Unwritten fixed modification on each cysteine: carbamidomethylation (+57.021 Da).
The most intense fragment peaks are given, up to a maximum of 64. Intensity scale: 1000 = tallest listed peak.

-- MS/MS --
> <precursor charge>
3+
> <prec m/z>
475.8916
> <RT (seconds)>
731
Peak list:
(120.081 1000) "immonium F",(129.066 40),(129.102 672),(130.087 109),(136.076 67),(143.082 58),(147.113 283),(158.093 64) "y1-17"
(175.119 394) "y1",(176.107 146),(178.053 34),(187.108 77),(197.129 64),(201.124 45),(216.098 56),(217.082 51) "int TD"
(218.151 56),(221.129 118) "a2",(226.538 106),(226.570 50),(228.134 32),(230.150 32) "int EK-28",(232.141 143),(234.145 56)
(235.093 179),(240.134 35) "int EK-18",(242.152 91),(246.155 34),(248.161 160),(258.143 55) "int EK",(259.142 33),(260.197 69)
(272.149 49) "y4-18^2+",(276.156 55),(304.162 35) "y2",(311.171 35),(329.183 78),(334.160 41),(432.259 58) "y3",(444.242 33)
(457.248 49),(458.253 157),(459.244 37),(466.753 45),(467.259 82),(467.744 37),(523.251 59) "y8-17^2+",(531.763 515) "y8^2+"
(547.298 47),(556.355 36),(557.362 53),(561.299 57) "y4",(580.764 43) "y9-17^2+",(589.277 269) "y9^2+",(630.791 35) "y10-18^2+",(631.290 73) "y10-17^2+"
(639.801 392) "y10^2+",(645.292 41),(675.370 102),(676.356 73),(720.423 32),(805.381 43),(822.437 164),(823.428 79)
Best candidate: FTDTREDEKER
Confidence: 0.99
Molecular formula: C58H92N18O24; Monoisotopic mass: 1424.6532 Da; Matched intensity: 46%; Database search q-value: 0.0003; Protein: Elongation factor 2 (FOMPIDRAFT_1023239, S8E972)

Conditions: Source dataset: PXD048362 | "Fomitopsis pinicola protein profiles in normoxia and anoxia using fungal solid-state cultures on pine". Sample origin: Fomitopsis pinicola. Proteins were cut into peptides with trypsin. The instrument used was Orbitrap Exploris 480.